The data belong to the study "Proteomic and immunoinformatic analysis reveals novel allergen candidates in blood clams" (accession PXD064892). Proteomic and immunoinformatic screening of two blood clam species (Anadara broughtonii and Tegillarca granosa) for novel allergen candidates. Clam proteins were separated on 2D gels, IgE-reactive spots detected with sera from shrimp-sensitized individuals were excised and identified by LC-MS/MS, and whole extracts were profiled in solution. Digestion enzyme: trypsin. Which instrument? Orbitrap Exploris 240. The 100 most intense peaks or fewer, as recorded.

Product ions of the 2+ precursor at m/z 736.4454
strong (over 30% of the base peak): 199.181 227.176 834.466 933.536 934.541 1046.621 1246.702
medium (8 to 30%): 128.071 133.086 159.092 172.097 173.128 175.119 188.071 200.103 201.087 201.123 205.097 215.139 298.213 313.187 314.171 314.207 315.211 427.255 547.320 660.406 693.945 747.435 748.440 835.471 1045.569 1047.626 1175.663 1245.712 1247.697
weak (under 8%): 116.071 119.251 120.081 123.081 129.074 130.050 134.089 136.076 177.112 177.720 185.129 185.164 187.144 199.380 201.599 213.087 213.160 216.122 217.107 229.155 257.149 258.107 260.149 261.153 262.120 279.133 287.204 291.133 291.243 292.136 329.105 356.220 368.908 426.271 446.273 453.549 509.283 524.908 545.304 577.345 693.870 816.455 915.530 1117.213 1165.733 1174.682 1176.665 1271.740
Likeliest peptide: LIAQIVSSITASLR
Est. probability: 65%
Alternative assignments: LLAQIVSSITASLR, 30%
Assigned peaks under the best match: y1 at 175.119; y4 at 446.273; y5 at 547.320; y6 at 660.406; y7 at 747.435; y8 at 834.466; y9 at 933.536; y10 at 1046.621; y11 at 1174.682; y12 at 1245.712; b2 at 227.176; b3 at 298.213; b4 at 426.271; y8-H2O at 816.455; y9-H2O at 915.530; a2 at 199.181; internal SI-CO at 173.128; internal IA at 185.129; internal IV-CO at 185.164; internal IT-CO at 187.144; internal AQ at 200.103; internal SI at 201.123; internal IV at 213.160; internal IT at 215.139; internal IAQ at 313.187; y7 M+1 at 748.440; y8 M+1 at 835.471; y9 M+1 at 934.541; y10 M+1 at 1047.626